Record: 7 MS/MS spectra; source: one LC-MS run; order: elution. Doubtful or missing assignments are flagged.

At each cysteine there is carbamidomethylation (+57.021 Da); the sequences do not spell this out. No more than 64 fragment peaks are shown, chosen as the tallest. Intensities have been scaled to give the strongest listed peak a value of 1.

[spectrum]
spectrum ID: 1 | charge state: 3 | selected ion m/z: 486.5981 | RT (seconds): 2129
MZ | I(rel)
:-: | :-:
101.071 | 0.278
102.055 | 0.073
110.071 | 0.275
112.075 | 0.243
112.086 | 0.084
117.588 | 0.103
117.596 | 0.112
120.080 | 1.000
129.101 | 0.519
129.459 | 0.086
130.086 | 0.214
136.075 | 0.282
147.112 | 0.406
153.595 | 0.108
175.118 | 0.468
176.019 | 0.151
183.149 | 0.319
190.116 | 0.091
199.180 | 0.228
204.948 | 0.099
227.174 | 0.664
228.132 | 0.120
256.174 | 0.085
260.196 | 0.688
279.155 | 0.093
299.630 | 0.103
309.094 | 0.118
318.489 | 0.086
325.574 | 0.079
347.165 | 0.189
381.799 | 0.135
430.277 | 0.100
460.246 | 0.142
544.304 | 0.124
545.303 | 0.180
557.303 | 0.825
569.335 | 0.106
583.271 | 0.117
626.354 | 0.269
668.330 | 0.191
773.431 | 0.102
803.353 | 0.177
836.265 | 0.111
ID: KNVAK[+27.9949]GFQPLGDR - 90%
Chemical formula: C64H104N20O19; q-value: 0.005; Organism: Nitrospira moscoviensis
Marked peaks: 120.08 F immonium | 557.30 y5+ | 175.12 y1+ | 101.07 Q immonium | 626.35 b6+ | 668.33 y6-NH3+ | 347.17 y3+ | 460.25 y4+ | 569.34 b5+ | 773.43 b7+ | 279.16 y5++ | 112.09 R-NH3 immonium

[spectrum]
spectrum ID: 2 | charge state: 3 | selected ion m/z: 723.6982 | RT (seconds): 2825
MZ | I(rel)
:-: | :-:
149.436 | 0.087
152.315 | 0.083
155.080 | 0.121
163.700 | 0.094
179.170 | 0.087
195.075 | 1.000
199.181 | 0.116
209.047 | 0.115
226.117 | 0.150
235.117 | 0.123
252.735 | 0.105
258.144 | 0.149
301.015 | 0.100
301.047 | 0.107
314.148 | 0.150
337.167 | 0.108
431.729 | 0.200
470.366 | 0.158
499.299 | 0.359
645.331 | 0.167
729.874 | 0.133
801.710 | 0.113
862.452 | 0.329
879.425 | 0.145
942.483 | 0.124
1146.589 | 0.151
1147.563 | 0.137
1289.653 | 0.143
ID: SPGPFPQPAPSATAPHEPGVAR as its M+1 isotope - 60%
Marked peaks: 499.30 y5+ | 862.45 y8+ | 431.73 y8++ | 645.33 y13++ | 879.43 b9+ | 1289.65 y13+

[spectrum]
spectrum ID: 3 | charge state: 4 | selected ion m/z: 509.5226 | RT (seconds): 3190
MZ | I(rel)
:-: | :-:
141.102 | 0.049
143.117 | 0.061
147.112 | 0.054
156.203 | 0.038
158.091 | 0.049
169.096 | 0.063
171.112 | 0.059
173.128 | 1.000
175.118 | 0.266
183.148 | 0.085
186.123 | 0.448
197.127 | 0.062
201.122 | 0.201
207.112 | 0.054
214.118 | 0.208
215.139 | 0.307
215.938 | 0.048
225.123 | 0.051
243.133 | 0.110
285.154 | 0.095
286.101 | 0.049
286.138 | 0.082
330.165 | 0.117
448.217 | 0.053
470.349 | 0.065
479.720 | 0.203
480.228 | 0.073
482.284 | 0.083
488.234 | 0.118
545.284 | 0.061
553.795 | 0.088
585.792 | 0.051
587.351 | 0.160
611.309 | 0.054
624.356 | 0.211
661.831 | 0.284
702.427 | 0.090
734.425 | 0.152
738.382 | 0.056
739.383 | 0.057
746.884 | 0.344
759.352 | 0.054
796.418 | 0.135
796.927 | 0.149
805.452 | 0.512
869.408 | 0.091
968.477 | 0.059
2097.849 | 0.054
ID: SIEIVGITDRNPDAAGLHR as its M+1 isotope - 99%
Chemical formula: C86H144N28O29; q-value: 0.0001; Organism: Nitrospira moscoviensis
Marked peaks: 173.13 a2+ | 746.88 y14++ | 215.14 internal IT | 661.83 y12++ | 175.12 y1+ | 624.36 y6+ | 201.12 b2+ | 796.93 y15++ iso1 | 796.42 y15++ | 330.17 b3+ | 243.13 internal IE | 553.80 y10++ | 482.28 y4+ | 197.13 internal IT-H2O | 143.12 internal GI-CO | 545.28 y10-NH3++ | 171.11 internal GI | 739.38 y7+ | 611.31 y11++ | 225.12 internal IE-H2O | 158.09 y1-NH3+

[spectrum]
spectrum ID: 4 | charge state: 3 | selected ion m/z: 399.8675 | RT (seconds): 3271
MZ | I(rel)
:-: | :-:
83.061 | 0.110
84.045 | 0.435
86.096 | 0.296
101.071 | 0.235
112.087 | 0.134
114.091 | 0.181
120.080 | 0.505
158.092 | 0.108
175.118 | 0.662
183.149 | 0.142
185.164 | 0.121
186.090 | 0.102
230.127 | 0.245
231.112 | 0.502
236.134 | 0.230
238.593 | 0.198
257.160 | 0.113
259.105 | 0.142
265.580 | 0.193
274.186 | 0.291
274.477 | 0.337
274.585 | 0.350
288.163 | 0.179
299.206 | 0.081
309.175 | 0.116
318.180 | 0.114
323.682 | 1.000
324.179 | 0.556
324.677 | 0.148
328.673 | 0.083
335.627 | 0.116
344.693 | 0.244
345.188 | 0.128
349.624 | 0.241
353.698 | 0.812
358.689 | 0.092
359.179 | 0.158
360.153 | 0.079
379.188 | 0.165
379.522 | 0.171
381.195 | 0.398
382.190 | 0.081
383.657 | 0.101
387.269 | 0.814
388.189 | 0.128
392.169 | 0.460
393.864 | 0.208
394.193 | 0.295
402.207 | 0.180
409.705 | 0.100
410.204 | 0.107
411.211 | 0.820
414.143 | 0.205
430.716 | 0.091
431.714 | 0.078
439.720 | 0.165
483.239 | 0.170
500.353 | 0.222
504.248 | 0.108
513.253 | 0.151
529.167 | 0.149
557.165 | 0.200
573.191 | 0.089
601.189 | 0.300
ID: QFTDAPILVR with a calcium ion in place of two protons (+37.947 Da) (unlocalised) - 90%
Organism: Nitrospira moscoviensis
Marked peaks: 411.21 y7++ | 387.27 y3+ | 175.12 y1+ | 120.08 F immonium | 84.05 Q-NH3 immonium | 274.48 y7+++ | 601.19 b5+ | 86.10 L/I immonium | 394.19 precursor-NH3+++ | 274.19 y2+ | 101.07 a1+ | 500.35 y4+ | 393.86 precursor-H2O+++ | 402.21 y7-H2O++ | 259.11 b2-NH3+ | 112.09 R-NH3 immonium | 257.16 y2-NH3+ | 158.09 y1-NH3+ | 573.19 a5+ | 299.21 y5++ | 360.15 b3-NH3+

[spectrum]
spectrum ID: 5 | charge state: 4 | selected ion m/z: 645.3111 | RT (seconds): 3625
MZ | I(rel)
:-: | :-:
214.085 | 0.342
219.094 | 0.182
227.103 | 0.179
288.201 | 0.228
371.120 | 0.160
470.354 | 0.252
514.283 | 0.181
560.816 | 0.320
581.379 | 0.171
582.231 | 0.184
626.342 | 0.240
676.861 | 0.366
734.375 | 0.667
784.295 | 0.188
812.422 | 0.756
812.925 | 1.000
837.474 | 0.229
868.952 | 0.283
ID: ADFM[+15.9949]ETELGVDTMHNRPILNTR as its M+2 isotope - 90%
Chemical formula: C108H174N32O37S2; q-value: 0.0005; Organism: Nitrospira moscoviensis
Marked peaks: 812.93 y14++ iso1 | 812.42 y14++ | 734.38 y12++ | 676.86 y11++ | 560.82 y9++ | 868.95 y15++ | 626.34 y10++

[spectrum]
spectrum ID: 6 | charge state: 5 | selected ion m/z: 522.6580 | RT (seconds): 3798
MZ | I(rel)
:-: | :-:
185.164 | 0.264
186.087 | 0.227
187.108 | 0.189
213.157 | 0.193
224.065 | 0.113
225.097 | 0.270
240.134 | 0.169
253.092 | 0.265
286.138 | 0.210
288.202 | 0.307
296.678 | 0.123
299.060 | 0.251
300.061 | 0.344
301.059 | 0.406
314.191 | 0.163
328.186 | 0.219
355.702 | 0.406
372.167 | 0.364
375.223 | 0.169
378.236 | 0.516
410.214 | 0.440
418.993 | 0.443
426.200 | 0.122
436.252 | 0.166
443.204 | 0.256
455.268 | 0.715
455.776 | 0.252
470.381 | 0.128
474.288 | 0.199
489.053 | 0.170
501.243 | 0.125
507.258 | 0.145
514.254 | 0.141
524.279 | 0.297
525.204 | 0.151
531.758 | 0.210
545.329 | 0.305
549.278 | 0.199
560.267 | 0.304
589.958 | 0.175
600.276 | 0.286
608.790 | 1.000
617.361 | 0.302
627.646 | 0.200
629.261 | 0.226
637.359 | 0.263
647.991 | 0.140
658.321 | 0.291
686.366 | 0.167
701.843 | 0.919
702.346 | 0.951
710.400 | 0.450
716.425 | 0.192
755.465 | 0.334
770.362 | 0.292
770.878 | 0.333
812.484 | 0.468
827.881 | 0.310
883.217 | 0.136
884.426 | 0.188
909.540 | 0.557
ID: NAWAADVIIDHSVPGNENRPNYR as its M+1 isotope - 99%
Chemical formula: C113H170N36O36; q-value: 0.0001; Organism: Nitrospira moscoviensis
Marked peaks: 608.79 y10++ | 702.35 y12++ iso1 | 701.84 y12++ | 410.21 y6++ | 372.17 b3+ | 827.88 y14++ | 560.27 y9++ | 770.36 y13++ | 658.32 y11++ | 600.28 y10-NH3++ | 443.20 b4+ | 186.09 b2+ | 629.26 b6+ | 328.19 internal DVI | 531.76 y8++ | 286.14 internal ADV | 627.65 y16+++ | 549.28 y4+ | 884.43 y15++ | 589.96 y15+++

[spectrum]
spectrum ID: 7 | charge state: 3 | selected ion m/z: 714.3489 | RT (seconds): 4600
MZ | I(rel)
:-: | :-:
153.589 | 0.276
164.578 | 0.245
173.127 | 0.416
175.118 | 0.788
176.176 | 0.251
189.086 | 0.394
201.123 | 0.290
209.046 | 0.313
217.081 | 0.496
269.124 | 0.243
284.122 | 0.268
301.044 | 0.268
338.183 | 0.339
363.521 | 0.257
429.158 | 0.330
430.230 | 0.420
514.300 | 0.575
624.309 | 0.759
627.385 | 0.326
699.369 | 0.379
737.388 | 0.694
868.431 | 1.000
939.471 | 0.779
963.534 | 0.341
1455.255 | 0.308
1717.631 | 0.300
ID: SETEQAISLGNAAMLNTAYR as its M+1 isotope - 90%
Chemical formula: C89H146N26O33S; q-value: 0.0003; Organism: Nitrospira moscoviensis
Marked peaks: 868.43 y7+ | 175.12 y1+ | 939.47 y8+ | 624.31 y5+ | 737.39 y6+ | 217.08 b2+ | 173.13 internal IS-CO | 189.09 a2+ | 338.18 y2+ | 429.16 b4-H2O+ | 201.12 internal IS

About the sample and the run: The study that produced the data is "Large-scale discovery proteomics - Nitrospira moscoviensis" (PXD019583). The biological material was derived from Nitrospira moscoviensis. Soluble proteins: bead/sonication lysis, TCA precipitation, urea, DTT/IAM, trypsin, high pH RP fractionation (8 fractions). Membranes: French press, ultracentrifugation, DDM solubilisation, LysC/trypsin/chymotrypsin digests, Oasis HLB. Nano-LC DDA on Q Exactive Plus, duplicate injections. The digestion used trypsin.